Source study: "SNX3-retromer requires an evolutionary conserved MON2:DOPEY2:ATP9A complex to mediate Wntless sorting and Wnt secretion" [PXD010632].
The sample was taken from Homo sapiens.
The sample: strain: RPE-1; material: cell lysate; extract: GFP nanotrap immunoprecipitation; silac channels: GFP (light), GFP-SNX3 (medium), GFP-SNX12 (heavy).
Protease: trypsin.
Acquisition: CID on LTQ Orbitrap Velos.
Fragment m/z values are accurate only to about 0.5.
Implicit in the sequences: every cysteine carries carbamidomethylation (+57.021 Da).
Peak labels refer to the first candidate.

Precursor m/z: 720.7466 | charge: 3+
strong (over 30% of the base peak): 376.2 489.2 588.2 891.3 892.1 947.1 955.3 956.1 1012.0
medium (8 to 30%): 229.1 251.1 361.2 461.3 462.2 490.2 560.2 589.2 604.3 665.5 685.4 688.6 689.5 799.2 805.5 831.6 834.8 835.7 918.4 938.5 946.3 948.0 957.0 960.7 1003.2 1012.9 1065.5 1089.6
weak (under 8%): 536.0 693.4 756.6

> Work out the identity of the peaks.
m/z 604.3: y5
m/z 831.6: y7 +LN
m/z 960.7: y8 +E
m/z 1089.6: y9 +E
m/z 834.8: y14^2
m/z 891.3: y15^2 +L
m/z 955.3: y16^2 +Q
m/z 1012.0: y17^2 +L
m/z 251.1: b2 +HL
m/z 665.5: b11^2
m/z 1003.2: y17-H2O^2
m/z 361.2: b3-H2O
m/z 938.5: b8-H2O

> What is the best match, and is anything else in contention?
HLQLAIR[Label:13C(6)15N(4)]NDEELNK[Label:13C(6)15N(2)]LLGR[Label:13C(6)15N(4)], 0.99

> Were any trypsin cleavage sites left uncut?
There are none.

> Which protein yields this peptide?
Histone H2A type 1-B/E (H2AC4, P04908), residues 83 to 100; the same sequence is also encoded elsewhere (other genes: 2).

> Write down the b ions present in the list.
b2 and b11.

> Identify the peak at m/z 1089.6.
m/z 1089.6 = y9; the last 9 residues (EELNKLLGR), charge 1+.